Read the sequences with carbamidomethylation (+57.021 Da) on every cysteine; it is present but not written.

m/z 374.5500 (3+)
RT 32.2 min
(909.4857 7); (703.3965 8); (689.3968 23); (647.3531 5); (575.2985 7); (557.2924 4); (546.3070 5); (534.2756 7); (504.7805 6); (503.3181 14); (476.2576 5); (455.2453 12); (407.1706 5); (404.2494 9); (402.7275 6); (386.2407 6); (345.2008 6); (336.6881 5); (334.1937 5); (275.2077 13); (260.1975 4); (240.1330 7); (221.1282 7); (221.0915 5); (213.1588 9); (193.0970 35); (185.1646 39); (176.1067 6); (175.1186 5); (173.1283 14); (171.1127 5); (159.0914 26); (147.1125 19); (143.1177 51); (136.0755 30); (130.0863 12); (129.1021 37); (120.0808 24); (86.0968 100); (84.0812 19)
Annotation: 147.11 (y1 +K), 275.21 (y2 +K), 404.25 (y3 +E), 503.32 (y4 +V), 689.40 (y5 +W), 345.20 (y5^2), 909.49 (y7 +GY), 455.25 (y7^2), 504.78 (y8^2 +V), 213.16 (b2 +IV), 129.10 (y1-18), 130.09 (y1-17), 386.24 (y3-18), 336.69 (y5-17^2), 185.16 (a2), 193.10 (internal-GY-28), 221.09 (internal-GY), 407.17 (internal-GYW), 84.08 (Imm-K-17), 86.10 (Imm-L/I), 136.08 (Imm-Y), 159.09 (Imm-W)
Suggested sequence: IVGYWVEKK (confidence 99%)
Mods: none
Formula: C55H84N12O13
Error: +0.1 ppm
Explained intensity: 71%
Cleavages seen: 7 of 8
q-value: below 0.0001
Source protein: Titin (Ttn, A2ASS6)
Species: Mus musculus
Order not shown by the fragments: G3-Y4

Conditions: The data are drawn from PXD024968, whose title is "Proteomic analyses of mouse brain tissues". This sample is of Mus musculus origin. Digestion enzyme: trypsin. Precursors were fragmented using HCD; instrument: Q Exactive HF.